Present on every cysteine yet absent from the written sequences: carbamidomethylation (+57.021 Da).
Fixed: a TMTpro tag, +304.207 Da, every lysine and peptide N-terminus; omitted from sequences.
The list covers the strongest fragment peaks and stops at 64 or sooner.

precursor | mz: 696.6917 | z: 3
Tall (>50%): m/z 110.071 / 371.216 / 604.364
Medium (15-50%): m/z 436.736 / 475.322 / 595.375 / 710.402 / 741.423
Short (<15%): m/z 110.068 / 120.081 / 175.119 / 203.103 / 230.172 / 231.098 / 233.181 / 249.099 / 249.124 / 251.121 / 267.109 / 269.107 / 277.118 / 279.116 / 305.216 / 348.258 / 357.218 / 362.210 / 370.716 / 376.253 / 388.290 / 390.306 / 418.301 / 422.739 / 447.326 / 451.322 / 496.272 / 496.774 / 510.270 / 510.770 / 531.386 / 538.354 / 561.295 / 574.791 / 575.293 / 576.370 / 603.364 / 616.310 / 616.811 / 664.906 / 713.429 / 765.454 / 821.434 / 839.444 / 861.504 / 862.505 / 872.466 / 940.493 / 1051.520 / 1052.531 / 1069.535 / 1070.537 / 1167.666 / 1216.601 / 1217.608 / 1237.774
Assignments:
110.071  imm H
371.216  b4++
604.364  b3
595.375  y3
741.423  b4
710.402  y4
436.736  b5++
475.322  b2
451.322  y1
940.493  y6
376.253  b1
839.444  y5
575.293  b7++ isotope
305.216  whole tag
538.354  y2
251.121  int. MF-CO
713.429  a4
120.081  imm F
574.791  b7++
510.770  b6++ isotope
510.270  b6++
576.370  a3
1070.537  y7 isotope
1217.608  y8 isotope
1069.535  y7
872.466  b5
277.118  int. FE
1216.601  y8
267.109  int. EH
279.116  int. MF
269.107  int. HM
362.210  b4-H2O++
821.434  y5-H2O
203.103  int. ET-CO
616.310  b8-H2O++
348.258  a1
231.098  int. ET
1051.520  y7-H2O
1052.531  y7-H2O isotope
249.124  int. FE-CO
447.326  a2
249.099  int. EH-H2O
Hits:
* AVEHMFETEDGSK 0.99
Elemental formula: C78[13C]14H144N18[15N]4O30S
Error: +2.0 ppm
Cleavages seen: 12 of 12
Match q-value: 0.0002
From protein: Spindlin-1 (SPIN1, Q9Y657)
Position in protein: 136-148
Species: Homo sapiens
Observed mass: 2087.053 Da
Order not shown by the fragments: none

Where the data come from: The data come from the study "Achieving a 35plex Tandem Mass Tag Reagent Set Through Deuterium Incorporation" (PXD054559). Species sampled: Homo sapiens. The study extends TMTpro isobaric tagging to a 35-plex set by adding deuterium-containing reporter variants, normalising non-deuterated and deuterated channels as separate sub-plexes joined by a bridge channel. The approach was applied to compare protein expression between human cell lines and to a cysteine chemoproteomics experiment for compounds binding Pin1 cysteine-113. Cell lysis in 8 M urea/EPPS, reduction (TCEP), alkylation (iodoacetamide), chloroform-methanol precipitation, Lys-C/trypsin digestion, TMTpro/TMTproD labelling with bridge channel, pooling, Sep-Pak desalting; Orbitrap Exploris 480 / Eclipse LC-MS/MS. The sample: material: cells. Proteins were proteolysed with trypsin. Frag. method: HCD.